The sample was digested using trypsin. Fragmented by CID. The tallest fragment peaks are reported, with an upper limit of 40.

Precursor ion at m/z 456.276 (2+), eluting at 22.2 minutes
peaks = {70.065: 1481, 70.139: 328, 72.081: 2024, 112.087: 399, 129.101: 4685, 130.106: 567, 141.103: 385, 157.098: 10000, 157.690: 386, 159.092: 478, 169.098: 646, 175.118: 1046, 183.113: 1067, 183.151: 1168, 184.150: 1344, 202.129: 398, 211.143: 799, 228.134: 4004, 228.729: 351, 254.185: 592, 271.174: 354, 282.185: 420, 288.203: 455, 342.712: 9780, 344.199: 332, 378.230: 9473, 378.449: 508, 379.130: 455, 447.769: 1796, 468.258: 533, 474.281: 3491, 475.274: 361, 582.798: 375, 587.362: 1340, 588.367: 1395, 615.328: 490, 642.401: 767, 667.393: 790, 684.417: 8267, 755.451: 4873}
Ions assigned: 70.065 (imm P) | 72.081 (imm V) | 112.087 (imm R-NH3) | 129.101 (internal-GV-CO) | 130.106 (internal-GV-CO iso1) | 157.098 (internal-GV) | 159.092 (imm W) | 175.118 (y1) | 211.143 (internal-LP) | 228.134 (b3) | 271.174 (y2-NH3) | 288.203 (y2) | 342.712 (y5^2) | 474.281 (y3) | 667.393 (y5-NH3) | 684.417 (y5)
Candidates: {"AGVLPWLR": "about even"}